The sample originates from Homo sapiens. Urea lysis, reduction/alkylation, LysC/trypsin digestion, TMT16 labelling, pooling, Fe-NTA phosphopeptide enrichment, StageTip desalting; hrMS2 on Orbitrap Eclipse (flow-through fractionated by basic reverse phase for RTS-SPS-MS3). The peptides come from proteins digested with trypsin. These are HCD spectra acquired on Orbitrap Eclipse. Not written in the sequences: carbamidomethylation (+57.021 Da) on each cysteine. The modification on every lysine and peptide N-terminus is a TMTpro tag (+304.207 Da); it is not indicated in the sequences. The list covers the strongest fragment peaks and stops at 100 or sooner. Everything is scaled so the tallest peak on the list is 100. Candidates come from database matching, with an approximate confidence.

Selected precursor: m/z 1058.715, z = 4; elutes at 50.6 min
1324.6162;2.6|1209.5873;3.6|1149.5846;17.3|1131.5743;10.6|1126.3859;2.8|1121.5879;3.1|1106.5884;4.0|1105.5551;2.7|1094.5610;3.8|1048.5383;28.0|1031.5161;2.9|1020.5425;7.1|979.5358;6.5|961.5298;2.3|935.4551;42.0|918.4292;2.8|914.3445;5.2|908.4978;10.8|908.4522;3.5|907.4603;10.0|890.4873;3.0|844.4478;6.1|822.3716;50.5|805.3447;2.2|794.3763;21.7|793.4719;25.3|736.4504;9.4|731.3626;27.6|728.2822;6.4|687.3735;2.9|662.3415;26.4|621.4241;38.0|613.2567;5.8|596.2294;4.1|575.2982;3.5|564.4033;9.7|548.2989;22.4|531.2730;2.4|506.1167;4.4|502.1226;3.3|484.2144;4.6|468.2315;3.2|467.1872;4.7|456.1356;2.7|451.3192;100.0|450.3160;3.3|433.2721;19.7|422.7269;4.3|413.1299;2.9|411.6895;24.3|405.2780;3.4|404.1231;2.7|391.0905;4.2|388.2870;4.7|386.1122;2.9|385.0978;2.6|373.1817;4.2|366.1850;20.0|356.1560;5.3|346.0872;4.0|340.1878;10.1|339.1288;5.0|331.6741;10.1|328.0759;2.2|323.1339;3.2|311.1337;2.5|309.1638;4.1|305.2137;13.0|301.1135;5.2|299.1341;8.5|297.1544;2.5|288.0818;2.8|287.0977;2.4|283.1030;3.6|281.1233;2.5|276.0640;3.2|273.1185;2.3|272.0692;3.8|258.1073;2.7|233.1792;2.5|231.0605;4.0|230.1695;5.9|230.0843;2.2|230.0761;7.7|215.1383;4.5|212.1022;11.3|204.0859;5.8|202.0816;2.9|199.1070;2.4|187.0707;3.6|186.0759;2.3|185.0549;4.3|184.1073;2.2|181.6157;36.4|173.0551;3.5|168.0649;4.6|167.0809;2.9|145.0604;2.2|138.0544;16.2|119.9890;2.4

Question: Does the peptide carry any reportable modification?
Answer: No modification to report.

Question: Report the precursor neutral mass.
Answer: A neutral mass of 4230.831 Da follows from (m/z − 1.00728) × 4.

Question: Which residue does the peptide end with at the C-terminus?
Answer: Residue: lysine (K).

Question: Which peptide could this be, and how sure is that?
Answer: {"QDNCLLTPNSGQEDADNDGVGDQCDDDADGDGIK": "secure"}

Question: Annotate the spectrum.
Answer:
y1	451.3192
b4	822.3716
b5	935.4551
y3	621.4241
b6	1048.5383
b3	662.3415
y5	793.4719
b2	548.2989
a4	794.3763
b1	433.2721
b7	1149.5846
intact tag	305.2137
int. PN	212.1022
y6	908.4978
b7-H2O	1131.5743
a5	907.4603
y2	564.4033
y4	736.4504
int. PNS	299.1341
int. DN	230.0761
a6	1020.5425
y7	979.5358
int. PNSGQE	613.2567
int. PNSG	356.1560
int. ADN	301.1135
int. PNSGQ	484.2144
int. LT	215.1383
int. CDDD	506.1167
int. CDD	391.0905
int. DDD	346.0872
int. DD	231.0605
y8	1094.5610
int. DA	187.0707
y9	1209.5873
int. DG	173.0551
a1	405.2780
int. CD	276.0640
a7	1121.5879
y6-H2O	890.4873
int. NS	202.0816
b6-NH3	1031.5161
int. DGD	288.0818
b5-NH3	918.4292
int. QE	258.1073
int. DQC	404.1231
y10	1324.6162
int. PNS-H2O	281.1233
b2-NH3	531.2730
int. TP	199.1070
int. NDG	287.0977
y7-H2O	961.5298
int. SGQ	273.1185
int. PN-CO	184.1073
int. SG	145.0604
b4-NH3	805.3447

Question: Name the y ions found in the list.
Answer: y1, y2, y3, y4, y5, y6, y7, y8, y9 and y10.

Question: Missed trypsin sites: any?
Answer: No, none.

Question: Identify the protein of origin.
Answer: Thrombospondin-3 (THBS3, P49746), residues 480 to 513.